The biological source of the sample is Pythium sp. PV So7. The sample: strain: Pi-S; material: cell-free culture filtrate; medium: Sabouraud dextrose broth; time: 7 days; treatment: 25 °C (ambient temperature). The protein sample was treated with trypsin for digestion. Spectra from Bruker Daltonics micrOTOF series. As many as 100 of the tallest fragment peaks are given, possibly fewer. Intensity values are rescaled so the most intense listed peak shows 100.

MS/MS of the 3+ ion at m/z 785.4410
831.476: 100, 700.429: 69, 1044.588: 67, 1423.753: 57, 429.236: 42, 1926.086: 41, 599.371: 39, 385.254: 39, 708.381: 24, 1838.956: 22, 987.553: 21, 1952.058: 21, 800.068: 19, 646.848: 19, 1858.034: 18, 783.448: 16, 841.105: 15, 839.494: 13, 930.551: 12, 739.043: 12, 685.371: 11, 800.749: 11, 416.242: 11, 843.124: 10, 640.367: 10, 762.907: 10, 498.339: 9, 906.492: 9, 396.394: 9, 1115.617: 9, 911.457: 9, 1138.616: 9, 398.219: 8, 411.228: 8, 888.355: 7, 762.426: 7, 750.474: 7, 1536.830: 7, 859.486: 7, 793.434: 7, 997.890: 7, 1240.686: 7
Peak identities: 385.254 y3, 411.228 b4-H2O, 416.242 y7 2+, 429.236 b4, 498.339 y4, 700.429 y6, 708.381 b7-H2O, 831.476 y7, 839.494 b8, 906.492 y18-NH3 2+, 930.551 y8, 987.553 y9, 1044.588 y10, 1115.617 y11, 1138.616 b11, 1838.956 b19-H2O, 1926.086 y19, 1952.058 b20-H2O
Likeliest peptide: LDVTPLSLGLETAGGVMTTLIPR
ID confidence: 0.99
Lower-ranked matches: -
Mods: none
Error: +3.6 ppm
Matched intensity: 62%
Bonds covered: 11 of 22
Observed mass: 2353.301 Da
Cleavage: one end was not made by the enzyme
Order not shown by the fragments: L1-T4, P5-L8, G9-E11, I21-R23